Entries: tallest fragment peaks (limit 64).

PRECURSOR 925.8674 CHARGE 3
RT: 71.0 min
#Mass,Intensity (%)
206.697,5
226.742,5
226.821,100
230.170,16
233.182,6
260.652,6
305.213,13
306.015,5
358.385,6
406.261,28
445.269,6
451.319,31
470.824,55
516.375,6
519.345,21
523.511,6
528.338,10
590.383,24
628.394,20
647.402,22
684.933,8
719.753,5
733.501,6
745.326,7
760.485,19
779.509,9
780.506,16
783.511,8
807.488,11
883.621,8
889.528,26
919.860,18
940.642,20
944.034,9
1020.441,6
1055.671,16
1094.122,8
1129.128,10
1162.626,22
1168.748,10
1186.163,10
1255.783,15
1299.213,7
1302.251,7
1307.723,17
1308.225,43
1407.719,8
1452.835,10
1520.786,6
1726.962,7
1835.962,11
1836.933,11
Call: (+304.21)-TLAGLESADSGTISIDGK(+304.21)K(+304.21)
Estimated confidence: 99%
PTMs: a TMTpro tag on the N-terminus, a TMTpro tag on K18 and a TMTpro tag on K19 | Molecular formula: C102[13C]21H210N24[15N]6O40 | Precursor error: -1.6 ppm | Intensity explained: 56% | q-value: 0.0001 | Protein match: ABC-type maltose transport, ATP binding protein (malK, Q6MNM2) | Residues: 48-66
Assignments:
y1: 451.32
y2: 883.62
y3: 940.64
y3(2+): 470.82
y4: 1055.67
y4(2+): 528.34
y5: 1168.75
y6: 1255.78
y6(2+): 628.39
y7(2+): 684.93
y10(2+): 807.49
y13(2+): 944.03
y17(2+): 1129.13
b1: 406.26
b2: 519.35
b3: 590.38
b4: 647.40
b5: 760.49
b6: 889.53
b9: 1162.63
b12: 1407.72
b16: 1835.96
precursor-18(3+): 919.86
cleaved tag: 305.21

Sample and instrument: The sample was prepared from Bdellovibrio bacteriovorus HD100. Recorded for this sample: strain: HD100 and K-12 MG1655; material: cell pellet; genotype: wild type; medium: Ca/HEPES buffer. Peptides were generated by digestion with trypsin. Spectra from Orbitrap Fusion Lumos.